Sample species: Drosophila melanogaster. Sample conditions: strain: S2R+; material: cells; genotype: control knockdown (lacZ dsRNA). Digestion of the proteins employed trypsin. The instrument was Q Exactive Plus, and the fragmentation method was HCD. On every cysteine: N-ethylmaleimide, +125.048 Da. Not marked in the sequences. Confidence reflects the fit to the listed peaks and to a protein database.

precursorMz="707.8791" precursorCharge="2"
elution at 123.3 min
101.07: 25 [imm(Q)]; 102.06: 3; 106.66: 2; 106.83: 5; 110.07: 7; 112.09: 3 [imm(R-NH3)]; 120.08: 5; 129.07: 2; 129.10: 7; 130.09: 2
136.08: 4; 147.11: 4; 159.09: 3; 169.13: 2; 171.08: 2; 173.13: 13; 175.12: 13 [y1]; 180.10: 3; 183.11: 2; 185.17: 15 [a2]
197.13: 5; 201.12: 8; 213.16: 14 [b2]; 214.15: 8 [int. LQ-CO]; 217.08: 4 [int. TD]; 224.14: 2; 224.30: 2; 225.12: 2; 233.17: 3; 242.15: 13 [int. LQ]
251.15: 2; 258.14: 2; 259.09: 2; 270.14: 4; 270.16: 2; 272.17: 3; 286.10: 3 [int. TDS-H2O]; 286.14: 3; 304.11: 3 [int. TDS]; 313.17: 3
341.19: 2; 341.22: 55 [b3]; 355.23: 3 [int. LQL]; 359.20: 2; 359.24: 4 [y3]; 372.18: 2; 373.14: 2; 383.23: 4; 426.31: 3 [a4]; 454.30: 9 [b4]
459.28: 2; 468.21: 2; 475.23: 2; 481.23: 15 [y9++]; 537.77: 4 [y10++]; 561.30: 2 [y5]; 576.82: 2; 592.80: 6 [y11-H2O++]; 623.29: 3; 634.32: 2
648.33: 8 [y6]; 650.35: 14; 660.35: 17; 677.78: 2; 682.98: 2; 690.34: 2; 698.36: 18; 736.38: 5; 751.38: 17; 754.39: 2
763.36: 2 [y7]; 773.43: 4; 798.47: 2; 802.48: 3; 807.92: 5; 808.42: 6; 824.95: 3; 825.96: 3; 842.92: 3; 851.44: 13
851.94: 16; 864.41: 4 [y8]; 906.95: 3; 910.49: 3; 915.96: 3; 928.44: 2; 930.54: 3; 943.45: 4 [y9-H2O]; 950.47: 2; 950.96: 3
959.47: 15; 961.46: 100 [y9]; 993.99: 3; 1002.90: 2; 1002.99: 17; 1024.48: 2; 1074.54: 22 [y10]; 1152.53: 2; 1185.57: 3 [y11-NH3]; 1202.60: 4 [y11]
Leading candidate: VLQLPTDSSDAIR - very high
Monoisotopic mass: 1413.7464 Da; Error: -1.9 ppm; Intensity explained: 51%; Backbone bonds with an ion: 9 of 12; Taxon: Drosophila melanogaster; Observed mass: 1413.744 Da